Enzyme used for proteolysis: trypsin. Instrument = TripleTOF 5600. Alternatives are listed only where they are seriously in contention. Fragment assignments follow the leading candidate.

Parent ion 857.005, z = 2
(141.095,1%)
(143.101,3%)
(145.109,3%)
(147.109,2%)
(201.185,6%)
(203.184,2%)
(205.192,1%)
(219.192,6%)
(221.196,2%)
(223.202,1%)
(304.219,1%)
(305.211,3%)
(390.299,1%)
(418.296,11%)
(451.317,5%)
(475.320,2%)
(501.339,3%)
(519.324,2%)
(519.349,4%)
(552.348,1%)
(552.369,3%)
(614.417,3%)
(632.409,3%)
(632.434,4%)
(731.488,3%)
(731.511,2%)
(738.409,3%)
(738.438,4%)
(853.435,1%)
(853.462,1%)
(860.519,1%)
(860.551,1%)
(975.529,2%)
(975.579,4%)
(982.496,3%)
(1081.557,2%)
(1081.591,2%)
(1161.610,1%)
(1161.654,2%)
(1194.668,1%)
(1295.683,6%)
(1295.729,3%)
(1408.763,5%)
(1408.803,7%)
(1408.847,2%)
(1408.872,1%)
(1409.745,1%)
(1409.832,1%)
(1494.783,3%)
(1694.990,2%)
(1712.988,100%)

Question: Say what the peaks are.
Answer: 451.317 (y_1 +K[+304.2054]); 552.369 (y_2 +T); 738.438 (y_4 +GE); 853.462 (y_5 +D); 982.496 (y_6 +E); 1081.557 (y_7 +V); 1194.668 (y_8 +I); 1295.683 (y_9 +T); 418.296 (b_1 +[+304.2054]-L); 519.349 (b_2 +T); 632.434 (b_3 +I); 731.488 (b_4 +V); 860.551 (b_5 +E); 975.579 (b_6 +D); 1161.610 (b_8 +GE); 501.339 (b_2-H2O); 614.417 (b_3-H2O); 390.299 (a_1); 1712.988 (precursor)

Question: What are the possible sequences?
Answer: [+304.2054]-LTIVEDGETK[+304.2054]
P(correct): 99%
Next best: n/a